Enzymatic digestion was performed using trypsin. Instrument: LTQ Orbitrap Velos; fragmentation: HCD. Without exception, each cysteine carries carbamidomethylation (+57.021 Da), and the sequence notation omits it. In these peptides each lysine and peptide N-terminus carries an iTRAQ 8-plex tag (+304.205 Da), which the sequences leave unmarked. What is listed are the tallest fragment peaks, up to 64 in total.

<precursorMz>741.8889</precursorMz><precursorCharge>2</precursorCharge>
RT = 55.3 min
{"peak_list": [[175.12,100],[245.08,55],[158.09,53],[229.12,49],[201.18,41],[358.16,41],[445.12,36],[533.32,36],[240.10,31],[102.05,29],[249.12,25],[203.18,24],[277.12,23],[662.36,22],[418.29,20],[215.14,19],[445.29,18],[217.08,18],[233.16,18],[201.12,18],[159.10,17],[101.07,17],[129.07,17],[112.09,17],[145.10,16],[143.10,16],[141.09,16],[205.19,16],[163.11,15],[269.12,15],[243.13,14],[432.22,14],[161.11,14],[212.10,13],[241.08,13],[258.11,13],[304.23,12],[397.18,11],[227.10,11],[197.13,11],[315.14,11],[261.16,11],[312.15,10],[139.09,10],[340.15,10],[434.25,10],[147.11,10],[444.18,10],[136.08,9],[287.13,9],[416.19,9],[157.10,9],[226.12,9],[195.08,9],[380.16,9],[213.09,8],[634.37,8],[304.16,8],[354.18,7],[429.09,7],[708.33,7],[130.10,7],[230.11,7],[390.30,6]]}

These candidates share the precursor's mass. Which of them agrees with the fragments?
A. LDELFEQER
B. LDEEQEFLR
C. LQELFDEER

Which one? A, LDELFEQER. Matched b and y ions: 7 for A, 4 for B and 3 for C.

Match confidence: 0.99
What each peak is: immonium Q at 101.07; immonium E at 102.05; immonium R-NH3 at 112.09; y1-NH3 at 158.09; y1 at 175.12; y2-NH3 at 287.13; y2 at 304.16; internal-DEL-H2O at 340.15; internal-DEL at 358.16; a1 at 390.30; b1 at 418.29; y3 at 432.22; b2 at 533.32; a3 at 634.37; b3 at 662.36; y5 at 708.33